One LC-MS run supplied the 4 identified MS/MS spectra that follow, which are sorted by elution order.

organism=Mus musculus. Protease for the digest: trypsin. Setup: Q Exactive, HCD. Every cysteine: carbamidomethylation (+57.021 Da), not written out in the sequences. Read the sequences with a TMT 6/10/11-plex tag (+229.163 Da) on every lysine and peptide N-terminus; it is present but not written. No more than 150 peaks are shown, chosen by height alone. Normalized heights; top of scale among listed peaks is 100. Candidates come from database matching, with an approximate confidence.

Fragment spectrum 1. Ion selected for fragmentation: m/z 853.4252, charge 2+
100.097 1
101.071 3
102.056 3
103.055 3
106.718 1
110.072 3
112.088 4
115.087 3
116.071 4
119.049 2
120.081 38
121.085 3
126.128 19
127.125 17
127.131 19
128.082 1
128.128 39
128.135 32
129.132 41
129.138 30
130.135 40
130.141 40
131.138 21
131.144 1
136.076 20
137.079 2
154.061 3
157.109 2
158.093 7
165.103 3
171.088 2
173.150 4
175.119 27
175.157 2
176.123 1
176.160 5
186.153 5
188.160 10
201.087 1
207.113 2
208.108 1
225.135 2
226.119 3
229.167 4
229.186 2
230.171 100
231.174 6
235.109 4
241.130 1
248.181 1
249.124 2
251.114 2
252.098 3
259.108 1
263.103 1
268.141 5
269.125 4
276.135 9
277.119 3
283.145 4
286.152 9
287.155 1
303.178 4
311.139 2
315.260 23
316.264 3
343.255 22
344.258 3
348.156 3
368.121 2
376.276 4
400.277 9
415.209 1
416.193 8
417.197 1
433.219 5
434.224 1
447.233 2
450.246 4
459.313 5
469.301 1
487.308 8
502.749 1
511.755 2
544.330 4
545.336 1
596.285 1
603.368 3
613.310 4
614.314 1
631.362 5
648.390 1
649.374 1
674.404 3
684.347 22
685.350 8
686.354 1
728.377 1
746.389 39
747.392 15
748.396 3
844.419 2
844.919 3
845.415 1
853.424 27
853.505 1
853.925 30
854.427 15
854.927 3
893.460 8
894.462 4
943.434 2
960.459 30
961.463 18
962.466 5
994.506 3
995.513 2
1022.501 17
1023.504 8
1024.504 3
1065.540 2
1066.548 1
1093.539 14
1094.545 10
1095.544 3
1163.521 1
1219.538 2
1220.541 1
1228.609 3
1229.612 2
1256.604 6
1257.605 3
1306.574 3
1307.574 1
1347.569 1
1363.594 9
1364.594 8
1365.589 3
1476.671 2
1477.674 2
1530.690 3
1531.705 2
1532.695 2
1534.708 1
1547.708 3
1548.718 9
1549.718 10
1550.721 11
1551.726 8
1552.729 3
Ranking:
- LGSGSDFEAYFQR - 0.99
Modifications: only the fixed ones
Chemical formula: C74[13C]4H113N18[15N]O24
Precursor mass error: +2.8 ppm
Intensity explained: 86%
From protein: N-acetylated-alpha-linked acidic dipeptidase 2 (Naalad2, Q9CZR2)
Protein's organism: Mus musculus
Annotation:
- 101.071: imm(Q)
- 102.056: imm(E)
- 112.088: imm(R-17)
- 120.081: imm(F)
- 121.085: imm(F) isotope
- 126.128: reporter
- 127.125: reporter
- 127.131: reporter
- 128.128: reporter
- 128.135: reporter
- 129.132: reporter
- 129.138: reporter
- 130.135: reporter
- 130.141: reporter
- 131.138: reporter
- 131.144: reporter
- 136.076: imm(Y)
- 137.079: imm(Y) isotope
- 157.109: y1-18
- 158.093: y1-17
- 175.119: y1
- 176.123: y1 isotope
- 201.087: int. EA
- 207.113: int. AY-28
- 230.171: whole tag
- 231.174: whole tag isotope
- 235.109: int. AY
- 249.124: int. FE-28
- 259.108: int. FE-18
- 263.103: int. DF
- 276.135: int. FQ
- 277.119: int. FE
- 283.145: int. YF-28
- 286.152: y2-17
- 287.155: y2-17 isotope
- 303.178: y2
- 311.139: int. YF
- 315.260: a1
- 316.264: a1 isotope
- 343.255: b1
- 344.258: b1 isotope
- 348.156: int. FEA
- 400.277: b2
- 433.219: y3-17
- 434.224: y3-17 isotope
- 450.246: y3
- 459.313: a3
- 469.301: b3-18
- 487.308: b3
- 544.330: b4
- 545.336: b4 isotope
- 596.285: y4-17
- 603.368: a5
- 613.310: y4
- 614.314: y4 isotope
- 631.362: b5
- 684.347: y5
- 685.350: y5 isotope
- 686.354: y5 2nd isotope
- 728.377: b6-18
- 746.389: b6
- 747.392: b6 isotope
- 748.396: b6 2nd isotope
- 844.419: p-18^2
- 844.919: p-17^2
- 845.415: p-17^2 isotope
- 853.424: p^2
- 853.925: p^2 isotope
- 854.427: p^2 2nd isotope
- 854.927: p^2 3rd isotope
- 893.460: b7
- 894.462: b7 isotope
- 943.434: y7-17
- 960.459: y7
- 961.463: y7 isotope
- 962.466: y7 2nd isotope
- 994.506: a8
- 995.513: a8 isotope
- 1022.501: b8
- 1023.504: b8 isotope
- 1024.504: b8 2nd isotope
- 1065.540: a9
- 1066.548: a9 isotope
- 1093.539: b9
- 1094.545: b9 isotope
- 1095.544: b9 2nd isotope
- 1219.538: y10
- 1220.541: y10 isotope
- 1228.609: a10
- 1229.612: a10 isotope
- 1256.604: b10
- 1257.605: b10 isotope
- 1306.574: y11
- 1307.574: y11 isotope
- 1363.594: y12
- 1364.594: y12 isotope
- 1365.589: y12 2nd isotope

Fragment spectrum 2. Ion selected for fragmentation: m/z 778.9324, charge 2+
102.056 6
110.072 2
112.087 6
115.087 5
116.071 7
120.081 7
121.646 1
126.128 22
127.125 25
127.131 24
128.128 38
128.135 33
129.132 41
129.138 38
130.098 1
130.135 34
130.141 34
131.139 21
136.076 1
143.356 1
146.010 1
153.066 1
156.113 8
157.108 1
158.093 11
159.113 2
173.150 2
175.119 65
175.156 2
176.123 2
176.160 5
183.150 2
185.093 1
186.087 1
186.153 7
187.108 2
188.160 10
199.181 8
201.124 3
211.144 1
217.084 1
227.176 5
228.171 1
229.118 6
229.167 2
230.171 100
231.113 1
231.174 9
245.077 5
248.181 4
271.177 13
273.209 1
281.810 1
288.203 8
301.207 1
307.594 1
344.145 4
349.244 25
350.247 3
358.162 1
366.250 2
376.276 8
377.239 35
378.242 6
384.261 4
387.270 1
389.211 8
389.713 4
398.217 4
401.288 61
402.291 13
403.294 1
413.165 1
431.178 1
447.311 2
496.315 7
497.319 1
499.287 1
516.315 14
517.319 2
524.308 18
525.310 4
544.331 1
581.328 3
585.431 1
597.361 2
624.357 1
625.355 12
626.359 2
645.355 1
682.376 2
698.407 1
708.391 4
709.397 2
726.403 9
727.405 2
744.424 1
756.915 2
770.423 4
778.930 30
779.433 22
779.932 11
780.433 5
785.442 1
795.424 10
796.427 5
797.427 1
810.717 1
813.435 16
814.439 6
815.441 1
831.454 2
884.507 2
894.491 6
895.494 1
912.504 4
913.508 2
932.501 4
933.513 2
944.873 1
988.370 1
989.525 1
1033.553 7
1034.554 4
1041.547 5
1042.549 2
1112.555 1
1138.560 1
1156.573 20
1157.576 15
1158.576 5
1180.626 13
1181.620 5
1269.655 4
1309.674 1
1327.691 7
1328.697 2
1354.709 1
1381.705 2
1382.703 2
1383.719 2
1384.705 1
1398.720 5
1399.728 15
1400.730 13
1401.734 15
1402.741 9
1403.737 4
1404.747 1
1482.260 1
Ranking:
- FFTTSVEDLLR - 0.99
Modifications: only the fixed ones
Chemical formula: C69[13C]4H114N15[15N]O21
Precursor mass error: +3.4 ppm
Intensity explained: 84%
From protein: Nesprin-2 (Syne2, Q6ZWQ0)
Protein's organism: Mus musculus
Annotation:
- 102.056: imm(E)
- 112.087: imm(R-17)
- 120.081: imm(F)
- 126.128: reporter
- 127.125: reporter
- 127.131: reporter
- 128.128: reporter
- 128.135: reporter
- 129.132: reporter
- 129.138: reporter
- 130.135: reporter
- 130.141: reporter
- 131.139: reporter
- 157.108: y1-18
- 158.093: y1-17
- 159.113: int. SV-28
- 175.119: y1
- 176.123: y1 isotope
- 187.108: int. SV
- 199.181: int. LL-28
- 201.124: int. VE-28
- 217.084: int. ED-28
- 227.176: int. LL
- 229.118: int. VE
- 230.171: whole tag
- 231.174: whole tag isotope
- 245.077: int. ED
- 271.177: y2-17
- 288.203: y2
- 344.145: int. VED
- 349.244: a1
- 350.247: a1 isotope
- 358.162: int. EDL
- 377.239: b1
- 378.242: b1 isotope
- 384.261: y3-17
- 401.288: y3
- 402.291: y3 isotope
- 403.294: y3 2nd isotope
- 431.178: int. SVED
- 496.315: a2
- 497.319: a2 isotope
- 499.287: y4-17
- 516.315: y4
- 517.319: y4 isotope
- 524.308: b2
- 525.310: b2 isotope
- 597.361: a3
- 625.355: b3
- 626.359: b3 isotope
- 645.355: y5
- 698.407: a4
- 708.391: b4-18
- 709.397: b4-18 isotope
- 726.403: b4
- 727.405: b4 isotope
- 744.424: y6
- 770.423: p-17^2
- 778.930: p^2
- 779.433: p^2 isotope
- 779.932: p^2 2nd isotope
- 780.433: p^2 3rd isotope
- 785.442: a5
- 795.424: b5-18
- 796.427: b5-18 isotope
- 797.427: b5-18 2nd isotope
- 813.435: b5
- 814.439: b5 isotope
- 815.441: b5 2nd isotope
- 831.454: y7
- 884.507: a6
- 894.491: b6-18
- 895.494: b6-18 isotope
- 912.504: b6
- 913.508: b6 isotope
- 932.501: y8
- 1033.553: y9
- 1034.554: y9 isotope
- 1041.547: b7
- 1042.549: b7 isotope
- 1138.560: b8-18
- 1156.573: b8
- 1157.576: b8 isotope
- 1158.576: b8 2nd isotope
- 1180.626: y10
- 1181.620: y10 isotope
- 1269.655: b9

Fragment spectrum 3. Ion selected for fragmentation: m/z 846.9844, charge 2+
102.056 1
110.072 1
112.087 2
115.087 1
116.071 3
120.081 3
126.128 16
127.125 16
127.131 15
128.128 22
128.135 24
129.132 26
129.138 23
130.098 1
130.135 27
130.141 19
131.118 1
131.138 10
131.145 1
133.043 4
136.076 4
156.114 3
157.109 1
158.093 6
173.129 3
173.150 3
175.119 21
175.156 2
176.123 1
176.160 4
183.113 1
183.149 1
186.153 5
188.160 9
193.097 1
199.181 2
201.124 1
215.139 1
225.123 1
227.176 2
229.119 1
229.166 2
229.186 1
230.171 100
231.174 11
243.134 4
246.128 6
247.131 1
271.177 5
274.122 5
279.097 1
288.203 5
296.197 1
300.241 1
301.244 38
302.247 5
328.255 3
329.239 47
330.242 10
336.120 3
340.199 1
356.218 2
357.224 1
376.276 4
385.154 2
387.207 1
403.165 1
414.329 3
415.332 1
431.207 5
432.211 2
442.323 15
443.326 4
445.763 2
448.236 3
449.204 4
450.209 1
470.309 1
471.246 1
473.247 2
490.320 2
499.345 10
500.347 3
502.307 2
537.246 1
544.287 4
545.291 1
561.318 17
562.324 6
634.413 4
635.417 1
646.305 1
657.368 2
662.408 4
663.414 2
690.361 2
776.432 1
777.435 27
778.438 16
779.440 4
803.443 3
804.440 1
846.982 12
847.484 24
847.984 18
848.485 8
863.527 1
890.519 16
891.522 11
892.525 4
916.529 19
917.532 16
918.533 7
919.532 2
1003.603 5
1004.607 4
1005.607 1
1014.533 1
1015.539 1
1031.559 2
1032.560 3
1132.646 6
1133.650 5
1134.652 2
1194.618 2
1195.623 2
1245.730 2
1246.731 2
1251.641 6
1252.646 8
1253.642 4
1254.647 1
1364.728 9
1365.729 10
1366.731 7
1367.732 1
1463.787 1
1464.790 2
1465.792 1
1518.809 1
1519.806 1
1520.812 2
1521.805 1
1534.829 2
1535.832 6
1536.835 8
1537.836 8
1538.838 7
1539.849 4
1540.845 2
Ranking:
- VLGYDLLELCLR - 0.99
Modifications: only the fixed ones
Chemical formula: C74[13C]4H130N17[15N]O21S
Precursor mass error: +3.5 ppm
Intensity explained: 88%
From protein: Malonyl-CoA-acyl carrier protein transacylase, mitochondrial (Mcat, Q8R3F5)
Protein's organism: Mus musculus
Annotation:
- 102.056: imm(E)
- 112.087: imm(R-17)
- 126.128: reporter
- 127.125: reporter
- 127.131: reporter
- 128.128: reporter
- 128.135: reporter
- 129.132: reporter
- 129.138: reporter
- 130.135: reporter
- 130.141: reporter
- 131.138: reporter
- 131.145: reporter
- 133.043: imm(C(cam))
- 136.076: imm(Y)
- 157.109: y1-18
- 158.093: y1-17
- 175.119: y1
- 176.123: y1 isotope
- 199.181: int. LL-28
- 201.124: int. DL-28
- 215.139: int. LE-28
- 225.123: int. LE-18
- 227.176: int. LL
- 229.119: int. DL
- 230.171: whole tag
- 231.174: whole tag isotope
- 243.134: int. LE
- 246.128: int. LC-28
- 247.131: int. LC-28 isotope
- 271.177: y2-17
- 274.122: int. LC
- 279.097: int. YD
- 288.203: y2
- 301.244: a1
- 302.247: a1 isotope
- 329.239: b1
- 330.242: b1 isotope
- 336.120: int. GYD
- 356.218: int. LLE
- 357.224: int. LLE isotope
- 385.154: int. ELC-18
- 387.207: int. LCL
- 403.165: int. ELC
- 414.329: a2
- 415.332: a2 isotope
- 431.207: y3-17
- 432.211: y3-17 isotope
- 442.323: b2
- 443.326: b2 isotope
- 448.236: y3
- 449.204: int. LGYD
- 450.209: int. LGYD isotope
- 471.246: int. DLLE
- 499.345: b3
- 500.347: b3 isotope
- 544.287: y4-17
- 545.291: y4-17 isotope
- 561.318: y4
- 562.324: y4 isotope
- 634.413: a4
- 635.417: a4 isotope
- 662.408: b4
- 663.414: b4 isotope
- 690.361: y5
- 777.435: b5
- 778.438: b5 isotope
- 779.440: b5 2nd isotope
- 803.443: y6
- 804.440: y6 isotope
- 846.982: p^2
- 847.484: p^2 isotope
- 847.984: p^2 2nd isotope
- 848.485: p^2 3rd isotope
- 890.519: b6
- 891.522: b6 isotope
- 892.525: b6 2nd isotope
- 916.529: y7
- 917.532: y7 isotope
- 918.533: y7 2nd isotope
- 919.532: y7 3rd isotope
- 1003.603: b7
- 1004.607: b7 isotope
- 1005.607: b7 2nd isotope
- 1014.533: y8-17
- 1015.539: y8-17 isotope
- 1031.559: y8
- 1032.560: y8 isotope
- 1132.646: b8
- 1133.650: b8 isotope
- 1134.652: b8 2nd isotope
- 1194.618: y9
- 1195.623: y9 isotope
- 1245.730: b9
- 1246.731: b9 isotope
- 1251.641: y10
- 1252.646: y10 isotope
- 1253.642: y10 2nd isotope
- 1254.647: y10 3rd isotope
- 1364.728: y11
- 1365.729: y11 isotope
- 1366.731: y11 2nd isotope
- 1367.732: y11 3rd isotope

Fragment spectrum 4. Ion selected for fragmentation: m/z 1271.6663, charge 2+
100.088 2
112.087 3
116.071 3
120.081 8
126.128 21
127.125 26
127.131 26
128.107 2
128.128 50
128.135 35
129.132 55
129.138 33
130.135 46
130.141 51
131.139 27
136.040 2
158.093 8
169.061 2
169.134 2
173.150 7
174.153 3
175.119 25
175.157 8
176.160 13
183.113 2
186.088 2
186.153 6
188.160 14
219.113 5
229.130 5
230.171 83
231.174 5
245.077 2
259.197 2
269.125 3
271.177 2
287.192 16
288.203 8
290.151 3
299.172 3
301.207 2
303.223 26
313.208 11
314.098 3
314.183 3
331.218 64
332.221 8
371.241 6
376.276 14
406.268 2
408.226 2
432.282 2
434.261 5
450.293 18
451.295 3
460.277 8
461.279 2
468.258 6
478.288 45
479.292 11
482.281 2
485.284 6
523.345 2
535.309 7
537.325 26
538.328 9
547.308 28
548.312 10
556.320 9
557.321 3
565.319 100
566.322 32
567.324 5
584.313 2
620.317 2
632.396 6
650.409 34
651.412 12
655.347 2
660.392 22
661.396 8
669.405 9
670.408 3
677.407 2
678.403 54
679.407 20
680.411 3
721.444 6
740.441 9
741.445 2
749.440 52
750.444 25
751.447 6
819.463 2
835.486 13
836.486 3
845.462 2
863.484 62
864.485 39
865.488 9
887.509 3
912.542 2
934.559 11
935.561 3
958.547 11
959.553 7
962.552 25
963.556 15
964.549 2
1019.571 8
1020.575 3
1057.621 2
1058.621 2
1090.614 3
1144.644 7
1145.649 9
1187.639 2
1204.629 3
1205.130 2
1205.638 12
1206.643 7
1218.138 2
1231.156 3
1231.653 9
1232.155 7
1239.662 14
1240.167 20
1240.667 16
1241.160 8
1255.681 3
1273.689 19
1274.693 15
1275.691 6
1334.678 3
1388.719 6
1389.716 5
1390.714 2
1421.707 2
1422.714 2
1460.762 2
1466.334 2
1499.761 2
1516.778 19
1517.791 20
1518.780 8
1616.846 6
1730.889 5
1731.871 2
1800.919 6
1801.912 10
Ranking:
- TFSLANVGADESVAFALANM(ox)LR - 0.99
Modifications: oxidation on M20
Chemical formula: C109[13C]4H181N28[15N]O35S
Precursor mass error: +3.2 ppm
Intensity explained: 88%
From protein: Leiomodin-3 (Lmod3, E9QA62)
Protein's organism: Mus musculus
Annotation:
- 112.087: imm(R-17)
- 120.081: imm(F)
- 126.128: reporter
- 127.125: reporter
- 127.131: reporter
- 128.128: reporter
- 128.135: reporter
- 129.132: reporter
- 129.138: reporter
- 130.135: reporter
- 130.141: reporter
- 131.139: reporter
- 158.093: y1-17
- 175.119: y1
- 186.088: int. AN
- 219.113: int. AF
- 230.171: whole tag
- 231.174: whole tag isotope
- 245.077: int. DE
- 271.177: y2-17
- 288.203: y2
- 290.151: int. AFA
- 299.172: int. LAN
- 303.223: a1
- 331.218: b1
- 332.221: b1 isotope
- 371.241: y3-64
- 450.293: a2
- 451.295: a2 isotope
- 460.277: b2-18
- 461.279: b2-18 isotope
- 478.288: b2
- 479.292: b2 isotope
- 485.284: y4-64
- 537.325: a3
- 538.328: a3 isotope
- 547.308: b3-18
- 548.312: b3-18 isotope
- 556.320: y5-64
- 557.321: y5-64 isotope
- 565.319: b3
- 566.322: b3 isotope
- 567.324: b3 2nd isotope
- 620.317: y5
- 650.409: a4
- 651.412: a4 isotope
- 660.392: b4-18
- 661.396: b4-18 isotope
- 669.405: y6-64
- 670.408: y6-64 isotope
- 678.403: b4
- 679.407: b4 isotope
- 680.411: b4 2nd isotope
- 721.444: a5
- 740.441: y7-64
- 741.445: y7-64 isotope
- 749.440: b5
- 750.444: b5 isotope
- 751.447: b5 2nd isotope
- 835.486: a6
- 836.486: a6 isotope
- 863.484: b6
- 864.485: b6 isotope
- 865.488: b6 2nd isotope
- 887.509: y8-64
- 934.559: a7
- 935.561: a7 isotope
- 958.547: y9-64
- 959.553: y9-64 isotope
- 962.552: b7
- 963.556: b7 isotope
- 1019.571: b8
- 1020.575: b8 isotope
- 1057.621: y10-64
- 1058.621: y10-64 isotope
- 1090.614: b9
- 1144.644: y11-64
- 1145.649: y11-64 isotope
- 1205.638: b10
- 1206.643: b10 isotope
- 1239.662: p-64^2
- 1240.167: p-64^2 isotope
- 1240.667: p-64^2 2nd isotope
- 1241.160: p-64^2 3rd isotope
- 1273.689: y12-64
- 1274.693: y12-64 isotope
- 1275.691: y12-64 2nd isotope
- 1334.678: b11
- 1388.719: y13-64
- 1389.716: y13-64 isotope
- 1390.714: y13-64 2nd isotope
- 1421.707: b12
- 1422.714: b12 isotope
- 1516.778: y15-64
- 1517.791: y15-64 isotope
- 1800.919: y18-64
- 1801.912: y18-64 isotope